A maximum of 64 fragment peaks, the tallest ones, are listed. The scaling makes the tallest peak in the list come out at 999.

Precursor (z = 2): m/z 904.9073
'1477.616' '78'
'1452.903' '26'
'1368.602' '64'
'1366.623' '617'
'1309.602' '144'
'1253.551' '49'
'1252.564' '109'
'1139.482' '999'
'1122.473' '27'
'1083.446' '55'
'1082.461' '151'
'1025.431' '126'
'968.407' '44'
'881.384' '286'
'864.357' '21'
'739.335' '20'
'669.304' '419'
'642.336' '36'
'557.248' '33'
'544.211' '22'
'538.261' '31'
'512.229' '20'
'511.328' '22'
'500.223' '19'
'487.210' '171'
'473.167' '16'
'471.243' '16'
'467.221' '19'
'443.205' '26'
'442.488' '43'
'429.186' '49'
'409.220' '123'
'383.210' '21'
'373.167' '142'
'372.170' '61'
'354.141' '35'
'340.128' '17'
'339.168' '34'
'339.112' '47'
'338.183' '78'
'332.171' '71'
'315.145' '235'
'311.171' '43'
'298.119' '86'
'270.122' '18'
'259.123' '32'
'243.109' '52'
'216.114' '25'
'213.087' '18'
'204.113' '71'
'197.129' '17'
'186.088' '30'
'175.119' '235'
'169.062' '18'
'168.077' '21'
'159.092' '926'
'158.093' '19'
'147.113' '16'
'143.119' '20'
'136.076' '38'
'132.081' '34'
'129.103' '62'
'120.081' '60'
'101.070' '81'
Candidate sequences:
#1 AGWQGGIGGGSPDMEAYR | 99%
Modifications: none | Mass error: +2.9 ppm | Bonds covered: 14 of 17 | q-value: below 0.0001 | Neutral mass: 1807.800 Da | Residues whose order the peaks leave open: A1-W3, P12-D13
Peaks accounted for:
'1477.616' '78' none
'1452.903' '26' none
'1368.602' '64' none
'1366.623' '617' none
'1309.602' '144' none
'1253.551' '49' none
'1252.564' '109' y12
'1139.482' '999' y11
'1122.473' '27' none
'1083.446' '55' none
'1082.461' '151' y10
'1025.431' '126' y9
'968.407' '44' y8
'881.384' '286' y7
'864.357' '21' y7-NH3
'739.335' '20' none
'669.304' '419' y5
'642.336' '36' none
'557.248' '33' b6
'544.211' '22' internal PDMEA
'538.261' '31' y4
'512.229' '20' none
'511.328' '22' none
'500.223' '19' b5
'487.210' '171' none
'473.167' '16' none
'471.243' '16' none
'467.221' '19' none
'443.205' '26' b4
'442.488' '43' none
'429.186' '49' internal GWQG
'409.220' '123' y3
'383.210' '21' none
'373.167' '142' none
'372.170' '61' internal GWQ
'354.141' '35' none
'340.128' '17' none
'339.168' '34' none
'339.112' '47' none
'338.183' '78' y2
'332.171' '71' none
'315.145' '235' b3
'311.171' '43' none
'298.119' '86' none
'270.122' '18' none
'259.123' '32' none
'243.109' '52' internal QGG
'216.114' '25' none
'213.087' '18' internal PD
'204.113' '71' none
'197.129' '17' none
'186.088' '30' internal QG
'175.119' '235' y1
'169.062' '18' none
'168.077' '21' none
'159.092' '926' imm(W)
'158.093' '19' y1-NH3
'147.113' '16' none
'143.119' '20' none
'136.076' '38' imm(Y)
'132.081' '34' none
'129.103' '62' none
'120.081' '60' none
'101.070' '81' a2

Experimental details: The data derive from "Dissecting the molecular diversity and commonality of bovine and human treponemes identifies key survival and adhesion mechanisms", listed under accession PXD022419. The sample: material: cell pellet. Digestion of the proteins employed trypsin. What were the spectra measured on? Q Exactive.